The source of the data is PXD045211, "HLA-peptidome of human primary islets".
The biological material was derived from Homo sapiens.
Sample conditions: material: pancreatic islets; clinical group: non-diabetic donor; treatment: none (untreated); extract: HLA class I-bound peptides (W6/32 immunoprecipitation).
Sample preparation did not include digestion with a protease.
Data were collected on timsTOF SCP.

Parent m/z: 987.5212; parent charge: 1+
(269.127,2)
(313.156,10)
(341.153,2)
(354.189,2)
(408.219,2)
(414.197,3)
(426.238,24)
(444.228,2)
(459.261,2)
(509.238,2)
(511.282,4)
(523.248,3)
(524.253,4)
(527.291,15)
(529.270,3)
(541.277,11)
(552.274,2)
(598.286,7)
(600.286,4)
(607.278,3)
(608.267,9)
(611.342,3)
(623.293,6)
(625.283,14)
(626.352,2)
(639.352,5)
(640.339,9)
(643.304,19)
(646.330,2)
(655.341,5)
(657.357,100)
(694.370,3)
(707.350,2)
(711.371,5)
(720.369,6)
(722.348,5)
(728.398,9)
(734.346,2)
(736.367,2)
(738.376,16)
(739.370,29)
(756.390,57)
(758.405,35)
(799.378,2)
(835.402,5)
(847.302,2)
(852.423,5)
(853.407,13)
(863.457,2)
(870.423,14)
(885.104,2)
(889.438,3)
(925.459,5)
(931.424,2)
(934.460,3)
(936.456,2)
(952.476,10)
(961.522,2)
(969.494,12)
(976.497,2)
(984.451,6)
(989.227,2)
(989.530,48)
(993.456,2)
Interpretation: TQTPTNINV
Match confidence: secure
Formula: C41H70N12O16; Explained intensity: 61%; Bond coverage: 6 of 8; Protein: Schlafen family member 5 (SLFN5, Q08AF3); Residues: 141-149; Protein's organism: Homo sapiens; Precursor neutral mass: 986.514 Da; Order not shown by the fragments: T1-Q2, P4-T5
Marked peaks:
657.357: y(6)
756.390: b(7)
758.405: y(7)
739.370: b(7)-NH3
426.238: internal PTNI
643.304: b(6)
738.376: b(7)-H2O
870.423: b(8)
853.407: b(8)-NH3
969.494: precursor-H2O
313.156: internal PTN
640.339: y(6)-NH3
728.398: a(7)
639.352: y(6)-H2O
852.423: b(8)-H2O
414.197: internal TPTN
459.261: y(4)